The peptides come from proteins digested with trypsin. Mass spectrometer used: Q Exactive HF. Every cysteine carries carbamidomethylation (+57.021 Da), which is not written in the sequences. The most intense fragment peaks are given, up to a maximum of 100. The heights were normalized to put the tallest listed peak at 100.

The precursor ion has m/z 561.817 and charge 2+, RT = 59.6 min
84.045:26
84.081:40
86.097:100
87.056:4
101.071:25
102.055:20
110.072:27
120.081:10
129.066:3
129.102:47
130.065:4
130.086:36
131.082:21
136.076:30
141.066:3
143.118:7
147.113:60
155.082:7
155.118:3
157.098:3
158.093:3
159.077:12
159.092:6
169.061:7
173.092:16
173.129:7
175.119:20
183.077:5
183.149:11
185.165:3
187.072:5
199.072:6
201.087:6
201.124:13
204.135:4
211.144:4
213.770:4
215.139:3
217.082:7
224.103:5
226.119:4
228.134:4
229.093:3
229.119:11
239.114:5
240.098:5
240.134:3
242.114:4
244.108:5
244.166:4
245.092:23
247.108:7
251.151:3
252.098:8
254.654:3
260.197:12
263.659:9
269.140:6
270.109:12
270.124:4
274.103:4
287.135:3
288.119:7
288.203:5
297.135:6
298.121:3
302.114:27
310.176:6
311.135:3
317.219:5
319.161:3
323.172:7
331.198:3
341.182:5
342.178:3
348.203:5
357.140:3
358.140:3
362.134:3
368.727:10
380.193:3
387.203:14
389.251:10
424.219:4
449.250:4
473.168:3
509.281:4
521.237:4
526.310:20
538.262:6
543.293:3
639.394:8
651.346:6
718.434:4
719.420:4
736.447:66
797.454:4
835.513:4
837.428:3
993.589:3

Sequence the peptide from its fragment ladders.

Precursor m/z 561.817, charge 2+, neutral mass 1121.619 Da.

With water plus a proton (19.018) as the starting point, the y ladder from the C-terminus reads:
y1 175.119: +156.101 = R
y2 288.203: +113.084 = L/I
y3 389.251: +101.048 = T
y4 526.310: +137.059 = H
y5 639.394: +113.084 = L/I
y6 736.447: +97.053 = P
y7 835.513: +99.066 = V
y9 993.589: +158.076 = a gap (could be A + S, or G + T, in either order)
The gap from the last y ion to the whole peptide (MH+) is 129.04, which corresponds to E

In the b series, reading runs from the N-terminus and begins at a proton (1.007):
b 187.072: +186.065 = a gap (could be W, or A + D, or E + G, in either order)
b 288.119: +101.047 = T

From b 187.072, y 993.589 and the neutral mass: 57.03 = G

So the match is EGTVPLHTLR, and its mass works out to 1121.619 Da. The ladders do not distinguish L from I.

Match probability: 0.99
Annotation: Imm-L/I 86.097 | y6 736.447 | Imm-H 110.072 | Imm-E-18 84.045 | y1 175.119 | a1 102.055 | y4 526.310 | a2 159.077 | b3-18 270.109 | y6^2 368.727 | y3 389.251 | y5 639.394 | b2-18 169.061 | b3 288.119 | b2 187.072 | y2 288.203 | int(PLH) 348.203 | y4-17 509.281 | y6-17 719.420 | y7 835.513 | y6-18 718.434 | int(PLHT) 449.250 | y1-17 158.093 | y9 993.589